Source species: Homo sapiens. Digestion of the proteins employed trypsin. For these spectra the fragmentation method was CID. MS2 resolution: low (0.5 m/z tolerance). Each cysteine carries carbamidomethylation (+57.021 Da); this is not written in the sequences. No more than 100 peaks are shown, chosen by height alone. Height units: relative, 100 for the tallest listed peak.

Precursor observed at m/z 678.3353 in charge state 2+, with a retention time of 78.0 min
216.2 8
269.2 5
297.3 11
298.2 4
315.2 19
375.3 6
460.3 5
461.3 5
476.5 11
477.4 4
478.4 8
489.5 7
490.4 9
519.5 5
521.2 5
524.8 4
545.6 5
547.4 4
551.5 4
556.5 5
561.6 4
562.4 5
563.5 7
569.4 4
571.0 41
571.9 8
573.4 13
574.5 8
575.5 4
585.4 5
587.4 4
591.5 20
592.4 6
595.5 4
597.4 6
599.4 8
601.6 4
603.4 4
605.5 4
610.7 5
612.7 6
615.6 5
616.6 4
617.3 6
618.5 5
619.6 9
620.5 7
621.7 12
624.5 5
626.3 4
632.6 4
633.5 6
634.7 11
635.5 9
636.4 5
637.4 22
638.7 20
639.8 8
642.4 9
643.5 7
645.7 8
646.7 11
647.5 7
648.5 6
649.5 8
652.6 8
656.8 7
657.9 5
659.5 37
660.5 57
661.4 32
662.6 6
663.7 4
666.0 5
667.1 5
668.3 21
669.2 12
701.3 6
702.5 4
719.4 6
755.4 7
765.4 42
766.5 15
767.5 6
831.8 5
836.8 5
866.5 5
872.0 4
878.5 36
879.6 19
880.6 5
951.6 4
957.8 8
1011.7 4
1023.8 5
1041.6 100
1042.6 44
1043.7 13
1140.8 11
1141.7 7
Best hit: NTVYLQM(+15.99)N(+0.98)SLR [98%]
Modified residues: oxidation on M7 and deamidation on N8 | Bond coverage: 8 of 10 | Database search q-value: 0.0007 | Protein: Immunoglobulin alpha-2 heavy chain (P0DOX2) | Residues: 76-86 | Order not shown by the fragments: S9-R11
What each peak is: 216.2 is b2 | 297.3 is b3-H2O | 315.2 is b3 | 375.3 is y3 | 460.3 is b4-H2O | 461.3 is b4-NH3 | 478.4 is b4 | 490.4 is y4 | 571.0 is y9++ | 573.4 is b5-H2O | 591.5 is b5 | 592.4 is b5 M+1 | 621.7 is y10++ | 637.4 is y5 | 719.4 is b6 | 765.4 is y6 | 766.5 is y6 M+1 | 866.5 is b7 | 878.5 is y7 | 879.6 is y7 M+1 | 1041.6 is y8 | 1042.6 is y8 M+1 | 1140.8 is y9 | 1141.7 is y9 M+1